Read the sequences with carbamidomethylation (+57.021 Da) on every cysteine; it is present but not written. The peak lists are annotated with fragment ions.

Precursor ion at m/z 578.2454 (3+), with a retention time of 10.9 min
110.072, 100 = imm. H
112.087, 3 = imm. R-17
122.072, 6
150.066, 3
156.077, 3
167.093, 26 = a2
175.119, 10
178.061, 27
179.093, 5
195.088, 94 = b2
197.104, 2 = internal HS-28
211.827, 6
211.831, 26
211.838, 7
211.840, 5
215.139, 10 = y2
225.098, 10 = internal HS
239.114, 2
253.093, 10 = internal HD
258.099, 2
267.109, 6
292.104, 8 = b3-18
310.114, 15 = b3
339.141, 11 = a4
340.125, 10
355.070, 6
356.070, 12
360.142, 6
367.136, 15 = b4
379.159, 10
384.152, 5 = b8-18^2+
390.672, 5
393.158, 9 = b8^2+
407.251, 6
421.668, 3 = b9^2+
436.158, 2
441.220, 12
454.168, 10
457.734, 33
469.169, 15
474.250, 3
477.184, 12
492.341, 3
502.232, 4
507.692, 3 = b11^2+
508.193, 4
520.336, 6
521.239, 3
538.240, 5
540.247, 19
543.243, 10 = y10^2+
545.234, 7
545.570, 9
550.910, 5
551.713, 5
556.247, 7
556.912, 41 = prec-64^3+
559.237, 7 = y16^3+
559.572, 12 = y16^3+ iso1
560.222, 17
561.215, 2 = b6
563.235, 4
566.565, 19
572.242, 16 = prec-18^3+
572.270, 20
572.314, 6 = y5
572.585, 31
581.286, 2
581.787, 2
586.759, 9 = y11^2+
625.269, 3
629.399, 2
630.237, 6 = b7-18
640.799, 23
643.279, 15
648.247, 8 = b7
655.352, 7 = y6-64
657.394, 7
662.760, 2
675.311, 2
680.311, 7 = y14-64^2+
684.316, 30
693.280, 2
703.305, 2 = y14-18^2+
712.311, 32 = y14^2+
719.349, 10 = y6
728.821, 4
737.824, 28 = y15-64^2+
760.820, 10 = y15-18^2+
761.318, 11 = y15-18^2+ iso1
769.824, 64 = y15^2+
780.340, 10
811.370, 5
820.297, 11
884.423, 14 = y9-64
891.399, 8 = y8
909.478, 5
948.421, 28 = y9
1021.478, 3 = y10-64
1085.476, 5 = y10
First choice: GHDGGHSHGGDM[Oxidation]SNRPV
Confidence in the match: confident, 99%
Could also be: none found
Chemical formula: C67H101N27O26S; Monoisotopic mass: 1731.7132 Da; Mass error: +0.7 ppm; Bond coverage: 11 of 16; Stretches of unproven order: G5-H6, G10-D11, S13-R15, P16-V17

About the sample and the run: The sample is from Homo sapiens. Recorded for this sample: strain: U2OS; material: cells; extract: SUMO-modified peptides enriched; method: Q Exactive HF, fractionated; fraction: fraction 1. Frag. method: HCD.